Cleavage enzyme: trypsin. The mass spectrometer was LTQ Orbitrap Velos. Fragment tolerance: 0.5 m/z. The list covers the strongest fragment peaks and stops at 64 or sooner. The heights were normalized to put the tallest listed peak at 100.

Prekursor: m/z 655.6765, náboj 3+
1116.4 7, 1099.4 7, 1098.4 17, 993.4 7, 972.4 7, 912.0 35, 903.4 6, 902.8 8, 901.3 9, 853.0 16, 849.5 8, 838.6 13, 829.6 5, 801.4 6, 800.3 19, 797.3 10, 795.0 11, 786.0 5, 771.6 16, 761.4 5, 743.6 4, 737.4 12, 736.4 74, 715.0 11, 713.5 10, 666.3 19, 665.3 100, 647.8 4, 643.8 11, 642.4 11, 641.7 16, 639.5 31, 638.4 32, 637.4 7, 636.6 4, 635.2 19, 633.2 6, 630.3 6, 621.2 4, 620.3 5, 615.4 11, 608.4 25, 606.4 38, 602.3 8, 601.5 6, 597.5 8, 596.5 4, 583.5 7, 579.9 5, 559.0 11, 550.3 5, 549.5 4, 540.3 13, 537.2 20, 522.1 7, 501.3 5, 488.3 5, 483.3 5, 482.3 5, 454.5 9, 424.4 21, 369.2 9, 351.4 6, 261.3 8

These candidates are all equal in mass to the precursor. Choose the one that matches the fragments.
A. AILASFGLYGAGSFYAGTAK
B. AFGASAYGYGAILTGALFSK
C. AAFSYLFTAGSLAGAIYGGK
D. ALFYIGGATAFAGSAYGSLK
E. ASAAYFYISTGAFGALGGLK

It is C, AAFSYLFTAGSLAGAIYGGK.

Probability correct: 99%
Annotation:
y(3) 261.3
y(11)-H2O 2+ 488.3
y(5) 537.2
b(5) 540.3
b(11) 2+ 559.0
y(13) 2+ 583.5
b(12)-H2O 2+ 606.4
y(6) 608.4
b(12) 2+ 615.4
b(6)-H2O 635.2
y(14)-H2O 2+ 647.8
y(7) 665.3
y(7) isotope 666.3
y(15) 2+ 713.5
b(15) 2+ 715.0
y(8) 736.4
y(8) isotope 737.4
b(16) 2+ 771.6
y(16) 2+ 795.0
b(7) 800.3
b(7) isotope 801.4
y(17) 2+ 838.6
y(9) 849.5
b(17) 2+ 853.0
y(18) 2+ 912.0
b(9) 972.4
y(11) 993.4